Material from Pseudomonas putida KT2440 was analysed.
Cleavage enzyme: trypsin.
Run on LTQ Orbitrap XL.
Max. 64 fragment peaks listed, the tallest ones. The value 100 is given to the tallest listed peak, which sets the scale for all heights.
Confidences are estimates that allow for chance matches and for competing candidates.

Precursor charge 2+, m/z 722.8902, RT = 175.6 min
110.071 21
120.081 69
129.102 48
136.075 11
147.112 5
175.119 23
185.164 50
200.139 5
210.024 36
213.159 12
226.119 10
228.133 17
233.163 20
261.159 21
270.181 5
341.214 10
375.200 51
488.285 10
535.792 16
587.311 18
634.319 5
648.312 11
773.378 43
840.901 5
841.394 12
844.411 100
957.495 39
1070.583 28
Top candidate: FLNLIAGEPDISR [very strong]
Molecular formula: C65H105N17O20
Calculated monoisotopic mass: 1443.7722 Da
Bond coverage: 7 of 12
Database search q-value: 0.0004
Measured neutral mass: 1443.766 Da
Stretches of unproven order: F1-L2, G7-E8, P9-S12
Interpreted peaks: imm. F (120.081) | y1 (175.119) | int. LN-CO (200.139) | int. LN (228.133) | a2 (233.163) | b2 (261.159) | int. LNL (341.214) | b3 (375.200) | b4 (488.285) | y10²⁺ (535.792) | y5 (587.311) | y7 (773.378) | y8 (844.411) | y9 (957.495) | y10 (1070.583)